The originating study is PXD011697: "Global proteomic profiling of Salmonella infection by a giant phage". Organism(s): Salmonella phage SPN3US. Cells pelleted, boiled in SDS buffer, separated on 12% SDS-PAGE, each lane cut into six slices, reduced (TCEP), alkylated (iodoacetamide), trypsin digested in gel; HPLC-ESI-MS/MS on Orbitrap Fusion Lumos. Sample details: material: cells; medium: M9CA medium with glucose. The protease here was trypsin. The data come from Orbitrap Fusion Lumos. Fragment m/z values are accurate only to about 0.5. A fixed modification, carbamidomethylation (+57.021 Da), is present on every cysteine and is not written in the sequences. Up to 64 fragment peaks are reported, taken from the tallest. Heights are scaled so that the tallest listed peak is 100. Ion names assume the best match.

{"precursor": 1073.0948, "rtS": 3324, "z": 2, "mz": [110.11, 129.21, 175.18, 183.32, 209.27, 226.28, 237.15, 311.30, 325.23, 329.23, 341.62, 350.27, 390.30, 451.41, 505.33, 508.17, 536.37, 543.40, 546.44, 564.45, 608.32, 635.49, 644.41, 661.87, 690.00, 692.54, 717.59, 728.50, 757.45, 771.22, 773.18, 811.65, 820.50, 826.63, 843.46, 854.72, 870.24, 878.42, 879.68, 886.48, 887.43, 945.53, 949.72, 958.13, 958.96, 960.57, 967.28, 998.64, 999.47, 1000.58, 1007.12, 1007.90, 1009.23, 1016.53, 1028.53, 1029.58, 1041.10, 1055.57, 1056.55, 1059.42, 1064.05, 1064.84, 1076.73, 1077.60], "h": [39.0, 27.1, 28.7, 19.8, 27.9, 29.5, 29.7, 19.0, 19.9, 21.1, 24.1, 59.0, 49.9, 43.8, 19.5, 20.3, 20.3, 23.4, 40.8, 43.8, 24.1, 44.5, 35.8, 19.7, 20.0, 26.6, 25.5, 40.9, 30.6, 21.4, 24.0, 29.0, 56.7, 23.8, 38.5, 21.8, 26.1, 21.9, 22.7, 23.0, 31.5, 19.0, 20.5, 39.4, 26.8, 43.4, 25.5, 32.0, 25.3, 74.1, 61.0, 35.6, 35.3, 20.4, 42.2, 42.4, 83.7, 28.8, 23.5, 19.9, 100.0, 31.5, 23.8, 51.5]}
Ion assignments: y4 390.30; y5 +D 505.33; y7 +VI 717.59; y18++ 967.28; b3 +VLH 350.27; b4 +T 451.41; b5 +L 564.45; b6 +A 635.49; b7 +G 692.54; b8 +K 820.50; b18++ 949.72; y1-H2O 129.21; b5-H2O 546.44; a5 536.37; prec-H2O++ 1064.05; imm H 110.11
Peptide: VLHTLAGKPM[+15.9949]VQHVIDAATK, 99%
PTMs: oxidation on M10 | Formula: C95H161N27O27S | Precursor mass error: -1.2 ppm